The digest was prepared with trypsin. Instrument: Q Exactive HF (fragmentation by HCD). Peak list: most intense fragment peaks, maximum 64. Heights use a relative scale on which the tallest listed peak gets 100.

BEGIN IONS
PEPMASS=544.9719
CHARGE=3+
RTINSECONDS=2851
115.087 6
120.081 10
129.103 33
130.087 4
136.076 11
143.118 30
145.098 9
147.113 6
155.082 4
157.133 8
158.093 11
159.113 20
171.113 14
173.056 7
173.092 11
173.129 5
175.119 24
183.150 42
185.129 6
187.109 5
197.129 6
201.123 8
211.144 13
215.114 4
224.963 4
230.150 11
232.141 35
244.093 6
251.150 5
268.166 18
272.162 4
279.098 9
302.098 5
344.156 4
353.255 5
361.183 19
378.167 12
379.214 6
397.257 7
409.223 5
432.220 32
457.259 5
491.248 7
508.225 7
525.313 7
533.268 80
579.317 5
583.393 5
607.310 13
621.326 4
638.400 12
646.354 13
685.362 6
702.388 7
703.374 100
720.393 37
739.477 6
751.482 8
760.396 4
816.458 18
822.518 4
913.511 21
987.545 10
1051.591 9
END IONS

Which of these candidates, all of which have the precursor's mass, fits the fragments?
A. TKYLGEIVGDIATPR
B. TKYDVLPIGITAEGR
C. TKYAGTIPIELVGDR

Best fit: B

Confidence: 98%
Identified fragments: 703.374 is y7 | 533.268 is y5 | 183.150 is internal LP-CO | 720.393 is b6 | 232.141 is y2 | 432.220 is y4 | 143.118 is internal IG-CO | 175.119 is y1 | 913.511 is y9 | 361.183 is y3 | 268.166 is internal PIG | 816.458 is y8 | 171.113 is internal IG | 607.310 is b5 | 646.354 is y6 | 211.144 is internal LP | 378.167 is internal YDV | 173.092 is internal TA | 158.093 is y1-NH3 | 136.076 is imm(Y) | 230.150 is b2 | 987.545 is b9 | 279.098 is internal YD | 145.098 is internal TA-CO | 491.248 is internal YDVL | 702.388 is y13++ | 685.362 is y7-H2O | 457.259 is y9++ | 579.317 is a5 | 409.223 is b7++ | 215.114 is y2-NH3 | 344.156 is y3-NH3 | 155.082 is internal TA-H2O | 272.162 is internal GIT